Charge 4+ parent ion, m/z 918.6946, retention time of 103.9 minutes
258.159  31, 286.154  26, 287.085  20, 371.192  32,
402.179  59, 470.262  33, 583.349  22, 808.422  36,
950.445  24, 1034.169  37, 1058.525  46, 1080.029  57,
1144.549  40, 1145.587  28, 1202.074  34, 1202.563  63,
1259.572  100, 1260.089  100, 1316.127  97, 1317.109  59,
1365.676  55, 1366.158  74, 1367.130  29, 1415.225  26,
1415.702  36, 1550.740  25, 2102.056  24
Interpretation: SQWVAPSSVVLDDEGQNEDDVEKDEERELLLK
Chance of being right: 90%
Calculated monoisotopic mass: 3670.7486 Da
Matched intensity: 58%
Bonds covered: 10 of 31
Organism: Mus musculus
Identified fragments: 258.159 -> int(WV-CO), 286.154 -> int(WV), 371.192 -> int(PSSV), 402.179 -> b3+, 470.262 -> int(PSSVV), 583.349 -> int(PSSVVL), 808.422 -> y13++, 1034.169 -> y27+++, 1080.029 -> y18++, 1144.549 -> y19++, 1202.074 -> y20++, 1259.572 -> y21++, 1316.127 -> y22++, 1365.676 -> y23++, 1550.740 -> y27++, 2102.056 -> y17+

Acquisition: This one is from Mus musculus. Digestion: trypsin. Mass spectrometer Orbitrap Exploris 480, fragmentation HCD.